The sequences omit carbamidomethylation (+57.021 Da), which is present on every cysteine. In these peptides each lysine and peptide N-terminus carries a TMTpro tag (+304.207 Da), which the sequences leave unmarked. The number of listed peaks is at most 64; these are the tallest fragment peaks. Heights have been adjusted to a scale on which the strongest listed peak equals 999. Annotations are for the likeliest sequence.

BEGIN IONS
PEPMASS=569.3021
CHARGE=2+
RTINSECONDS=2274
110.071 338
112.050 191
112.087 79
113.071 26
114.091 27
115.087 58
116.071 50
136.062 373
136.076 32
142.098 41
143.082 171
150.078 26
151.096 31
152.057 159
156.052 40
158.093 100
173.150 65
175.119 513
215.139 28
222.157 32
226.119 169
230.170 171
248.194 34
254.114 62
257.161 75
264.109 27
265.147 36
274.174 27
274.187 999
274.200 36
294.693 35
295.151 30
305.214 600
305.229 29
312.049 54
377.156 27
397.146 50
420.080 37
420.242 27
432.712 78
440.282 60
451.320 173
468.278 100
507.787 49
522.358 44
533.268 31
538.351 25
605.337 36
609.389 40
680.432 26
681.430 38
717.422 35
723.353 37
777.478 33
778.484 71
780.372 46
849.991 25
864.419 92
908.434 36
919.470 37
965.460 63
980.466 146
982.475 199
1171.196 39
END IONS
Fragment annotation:
175.119: y1 +R
274.187: y2 +V
533.268: y5 +SGD
468.278: b1 +Y
605.337: b2 +H
864.419: b5 +SGD
432.712: b5^2
158.093: y1-NH3
257.161: y2-NH3
440.282: a1
397.146: internal HSGD
110.071: imm H
112.087: imm R-NH3
136.076: imm Y
305.214: intact tag
Leading candidate: YHSGDVR
Confidence: fair

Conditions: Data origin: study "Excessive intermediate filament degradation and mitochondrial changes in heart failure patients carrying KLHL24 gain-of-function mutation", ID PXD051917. The biological source of the sample is Homo sapiens. Enzymatic digestion was performed using trypsin. Mass spectrometer: Orbitrap Exploris 480. Fragmentation method: HCD.